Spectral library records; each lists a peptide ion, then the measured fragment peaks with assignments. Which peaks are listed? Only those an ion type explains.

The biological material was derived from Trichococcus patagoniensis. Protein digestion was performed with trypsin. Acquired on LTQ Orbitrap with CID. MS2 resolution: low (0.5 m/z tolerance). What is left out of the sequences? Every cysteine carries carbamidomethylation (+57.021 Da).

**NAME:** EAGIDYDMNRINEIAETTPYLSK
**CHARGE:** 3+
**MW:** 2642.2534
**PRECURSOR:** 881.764
Ion m/z;Intensity;assignment
607.39;0.44;y5
708.28;0.30;y6
761.25;0.33;b13 2+
809.08;0.79;y7
810.10;0.11;y7 iso1
817.91;0.58;y14 2+ or b14 2+
853.48;0.49;b15 2+
917.69;0.20;b16 2+
938.28;0.60;y8
939.37;0.13;y8 iso1
940.53;0.18;y16 2+
959.36;0.23;b17-H2O 2+
968.13;0.17;b17 2+
991.30;0.18;y9-H2O or b9-H2O
998.04;0.18;y17 2+
1009.27;0.99;y9 or b9
1019.36;0.14;b18 2+
1079.64;0.43;y18 2+
1122.41;0.29;y10
1137.12;1.00;y19 2+
1205.34;0.42;b21 2+
1222.15;0.29;y21 2+
1251.58;0.12;y11
1260.43;0.18;b11-H2O
1503.50;0.21;b13-H2O
1504.52;0.11;b13-H2O iso1
Est. probability: 99%

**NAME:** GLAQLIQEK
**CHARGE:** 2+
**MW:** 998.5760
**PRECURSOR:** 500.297
Ion m/z;Intensity;assignment
258.17;0.40;y2-H2O
276.27;0.50;y2
404.25;0.61;y3
415.18;0.48;y7 2+
491.32;0.81;prec-H2O 2+
517.27;0.63;y4
630.35;0.87;y5
724.38;0.55;b7
758.42;1.00;y6
Est. probability: 99%